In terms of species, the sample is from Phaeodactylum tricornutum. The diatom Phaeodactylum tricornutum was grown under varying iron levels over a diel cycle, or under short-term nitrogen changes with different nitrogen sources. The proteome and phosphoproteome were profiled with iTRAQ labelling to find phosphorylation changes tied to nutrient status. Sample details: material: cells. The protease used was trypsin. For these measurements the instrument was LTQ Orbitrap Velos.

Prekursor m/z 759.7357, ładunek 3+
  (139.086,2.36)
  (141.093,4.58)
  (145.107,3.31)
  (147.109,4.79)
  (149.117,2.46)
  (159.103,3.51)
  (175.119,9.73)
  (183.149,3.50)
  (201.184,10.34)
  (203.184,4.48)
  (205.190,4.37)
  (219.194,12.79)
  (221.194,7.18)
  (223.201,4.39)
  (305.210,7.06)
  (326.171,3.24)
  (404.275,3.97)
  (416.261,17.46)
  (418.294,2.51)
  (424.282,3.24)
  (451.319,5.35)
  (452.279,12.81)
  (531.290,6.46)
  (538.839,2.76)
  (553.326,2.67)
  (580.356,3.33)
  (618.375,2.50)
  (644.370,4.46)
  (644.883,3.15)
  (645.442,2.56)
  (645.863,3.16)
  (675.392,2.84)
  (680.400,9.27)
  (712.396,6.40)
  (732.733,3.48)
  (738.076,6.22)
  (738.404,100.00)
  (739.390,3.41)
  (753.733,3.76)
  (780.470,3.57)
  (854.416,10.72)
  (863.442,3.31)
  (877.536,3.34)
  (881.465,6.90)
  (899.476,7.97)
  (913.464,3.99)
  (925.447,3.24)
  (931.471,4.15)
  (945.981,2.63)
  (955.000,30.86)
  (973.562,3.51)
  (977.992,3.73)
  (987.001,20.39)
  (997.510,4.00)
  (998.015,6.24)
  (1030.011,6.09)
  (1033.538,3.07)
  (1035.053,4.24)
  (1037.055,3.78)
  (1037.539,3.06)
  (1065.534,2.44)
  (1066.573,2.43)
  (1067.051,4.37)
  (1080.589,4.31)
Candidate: (+304.21)-FTGEDAM(+15.99)EK(+304.21)LDQLR
Conf.: 99%
Calculated mass: 2276.1932 Da
Mass error: -3.5 ppm
Intensity explained: 48%
Cleavages seen: 10 of 13
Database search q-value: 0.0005
Protein: Translocator of the inner chloroplast envelope membrane 110k (Tic110, B7GEF3)
Location: 416-429
Marked peaks: 175.12 (y1), 416.26 (y3), 531.29 (y4), 644.37 (y5), 538.84 (y6++), 712.40 (y9++), 913.46 (y13++), 452.28 (b1), 553.33 (b2), 739.39 (b4), 854.42 (b5), 925.45 (b6), 931.47 (b11++), 680.40 (y9-CH4SO++), 881.47 (y13-CH4SO++), 424.28 (a1), 738.40 (precursor-CH4SO+++), 753.73 (precursor-H2O+++), 305.21 (intact tag)